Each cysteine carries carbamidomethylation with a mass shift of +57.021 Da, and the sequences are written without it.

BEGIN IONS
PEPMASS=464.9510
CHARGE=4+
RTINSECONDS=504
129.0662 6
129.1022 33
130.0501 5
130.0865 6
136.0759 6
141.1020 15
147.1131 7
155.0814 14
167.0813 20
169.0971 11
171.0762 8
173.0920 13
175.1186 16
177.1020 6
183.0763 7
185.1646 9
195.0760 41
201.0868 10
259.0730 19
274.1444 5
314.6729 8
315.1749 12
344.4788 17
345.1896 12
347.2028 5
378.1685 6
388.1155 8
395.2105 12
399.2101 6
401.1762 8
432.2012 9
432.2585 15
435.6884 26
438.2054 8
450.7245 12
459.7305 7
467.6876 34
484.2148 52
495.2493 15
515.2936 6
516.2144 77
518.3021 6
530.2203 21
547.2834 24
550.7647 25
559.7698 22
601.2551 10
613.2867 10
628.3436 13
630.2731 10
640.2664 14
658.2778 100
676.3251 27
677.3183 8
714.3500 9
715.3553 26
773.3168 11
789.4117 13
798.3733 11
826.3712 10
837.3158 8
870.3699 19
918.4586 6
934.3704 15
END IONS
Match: ERDEAGPAPPCMM[+15.9949]HSR
Probability: 60%
Other contenders: ERDEAGPAPPCM[+15.9949]MHSR, probability 35%
Species: Homo sapiens
Marked peaks, taking the likeliest candidate: 175.1186 is y1, 344.4788 is y8(3+), 378.1685 is b7(2+), 399.2101 is y3, 401.1762 is b3, 435.6884 is y7-64(2+), 467.6876 is y7(2+), 484.2148 is y8-64(2+), 516.2144 is y8(2+), 530.2203 is b4, 601.2551 is b5, 613.2867 is y5-64, 640.2664 is b6-18, 658.2778 is b6, 773.3168 is y6-64, 798.3733 is a8, 826.3712 is b8, 837.3158 is y6, 870.3699 is y7-64, 934.3704 is y7

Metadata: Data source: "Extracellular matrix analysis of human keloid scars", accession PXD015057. The sample was obtained from Homo sapiens. Sample details: material: dermis (de-epithelialized skin); extract: 0.5 M sodium chloride (loosely bound ECM fraction). For digestion, trypsin was used. Run on Q Exactive.